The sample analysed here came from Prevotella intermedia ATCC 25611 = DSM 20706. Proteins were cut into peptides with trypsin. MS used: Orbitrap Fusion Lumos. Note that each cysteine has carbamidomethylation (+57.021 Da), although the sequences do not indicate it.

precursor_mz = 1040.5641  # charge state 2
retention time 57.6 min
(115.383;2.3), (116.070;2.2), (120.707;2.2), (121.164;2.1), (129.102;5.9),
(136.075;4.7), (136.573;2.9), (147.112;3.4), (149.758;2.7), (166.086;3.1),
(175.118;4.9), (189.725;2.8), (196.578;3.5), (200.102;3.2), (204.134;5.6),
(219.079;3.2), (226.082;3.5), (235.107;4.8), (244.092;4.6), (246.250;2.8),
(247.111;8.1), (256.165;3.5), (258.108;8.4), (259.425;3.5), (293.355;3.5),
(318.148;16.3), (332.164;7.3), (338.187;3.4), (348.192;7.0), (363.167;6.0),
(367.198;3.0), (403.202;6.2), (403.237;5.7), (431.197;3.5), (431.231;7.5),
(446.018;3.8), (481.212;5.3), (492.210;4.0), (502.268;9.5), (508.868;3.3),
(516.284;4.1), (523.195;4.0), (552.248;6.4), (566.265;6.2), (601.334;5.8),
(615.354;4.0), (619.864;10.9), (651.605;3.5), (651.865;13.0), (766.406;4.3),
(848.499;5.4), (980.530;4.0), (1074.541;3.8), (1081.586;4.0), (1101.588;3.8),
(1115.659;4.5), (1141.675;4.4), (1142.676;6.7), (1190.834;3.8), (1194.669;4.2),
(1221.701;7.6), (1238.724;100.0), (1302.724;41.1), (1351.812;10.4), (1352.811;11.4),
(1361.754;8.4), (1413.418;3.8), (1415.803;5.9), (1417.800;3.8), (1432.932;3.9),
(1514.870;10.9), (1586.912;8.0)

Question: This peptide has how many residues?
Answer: A total of 19 residues.

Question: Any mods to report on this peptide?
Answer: Yes: oxidation on M2 and oxidation on M10.

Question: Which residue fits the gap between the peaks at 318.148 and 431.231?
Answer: Difference 113.083, in line with leucine or isoleucine (L/I) (residue mass 113.084).

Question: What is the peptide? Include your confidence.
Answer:
#1 VM(+15.99)ALAYLPPM(+15.99)IAGVVLAYR [very likely, 90%]

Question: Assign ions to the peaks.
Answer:
Y immonium	136.075
y1	175.118
b2	247.111
int ALA	256.165
b3	318.148
int M(+15.99)AL	332.164
int LAY	348.192
int M(+15.99)ALA	403.202
a4	403.237
b4	431.231
b5	502.268
b6-CH4SO	601.334
y12-CH4SO++	619.864
y12++	651.865
y8	848.499
y11-CH4SO	1141.675
y12-CH4SO	1238.724
y12	1302.724
y13-CH4SO	1351.812
y13-CH4SO isotope	1352.811
y13	1415.803
y14-CH4SO	1514.870

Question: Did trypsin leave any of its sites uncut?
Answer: No missed sites.

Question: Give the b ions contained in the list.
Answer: b2, b3, b4 and b5.

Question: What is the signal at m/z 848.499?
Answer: What appears at m/z 848.499 is y8, namely the last 8 residues (AGVVLAYR), charge 1+.

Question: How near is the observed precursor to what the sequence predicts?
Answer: Calculated m/z 1040.5703 implies an error of -6.0 ppm.